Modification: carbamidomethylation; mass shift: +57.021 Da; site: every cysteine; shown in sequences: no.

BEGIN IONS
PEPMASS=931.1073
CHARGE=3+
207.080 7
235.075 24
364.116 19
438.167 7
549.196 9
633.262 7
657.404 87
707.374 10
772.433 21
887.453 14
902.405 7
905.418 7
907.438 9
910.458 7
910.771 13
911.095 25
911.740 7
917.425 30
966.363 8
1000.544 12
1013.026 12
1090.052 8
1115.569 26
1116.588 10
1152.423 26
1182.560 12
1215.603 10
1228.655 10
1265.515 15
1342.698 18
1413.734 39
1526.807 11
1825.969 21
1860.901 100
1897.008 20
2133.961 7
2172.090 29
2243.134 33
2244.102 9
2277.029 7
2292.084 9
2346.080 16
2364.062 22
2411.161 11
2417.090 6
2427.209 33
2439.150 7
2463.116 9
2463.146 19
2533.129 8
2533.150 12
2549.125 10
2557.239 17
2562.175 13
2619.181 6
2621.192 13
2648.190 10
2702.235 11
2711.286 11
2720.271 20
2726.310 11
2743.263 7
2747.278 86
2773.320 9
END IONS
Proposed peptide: M(ox)SEGQAM(ox)QAGELIANLDLDDPSAVRK
Match probability: 90%
Alternatives: none
Elemental formula: C114H191N33O44S2 | Theoretical neutral mass: 2790.3164 Da | Matched intensity: 44% | Bonds covered: 17 of 25 | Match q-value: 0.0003
Fragment matches: y6 (657.40), y7 (772.43), y8 (887.45), y9 (1000.54), y10 (1115.57), y11 (1228.66), y12 (1342.70), y13 (1413.73), y13(2+) (707.37), y14 (1526.81), y17 (1825.97), y18 (1897.01), y19(2+) (1013.03), y20 (2172.09), y21 (2243.13), y24 (2557.24), b2 (235.08), b3 (364.12), b5 (549.20), b9 (966.36), b11 (1152.42), b12 (1265.52), y23-NH3 (2411.16), a2 (207.08)

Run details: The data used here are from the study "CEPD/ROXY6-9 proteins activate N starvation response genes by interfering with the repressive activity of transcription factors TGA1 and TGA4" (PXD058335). The analysed material came from Arabidopsis thaliana. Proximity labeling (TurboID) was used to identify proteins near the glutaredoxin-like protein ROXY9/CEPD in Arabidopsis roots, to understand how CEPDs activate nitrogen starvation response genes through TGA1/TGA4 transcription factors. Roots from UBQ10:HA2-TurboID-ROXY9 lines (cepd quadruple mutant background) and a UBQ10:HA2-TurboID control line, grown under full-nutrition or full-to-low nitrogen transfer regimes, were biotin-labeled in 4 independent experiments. Sample details: strain: Col-0; material: root; treatment: biotin 150 µM, 1 h; extract: streptavidin pull-down of biotinylated proteins. Proteolysis was carried out with trypsin. The peptides were measured on Q Exactive HF. Fragment m/z values are singly charged equivalents where a charge could be assigned, and as recorded otherwise.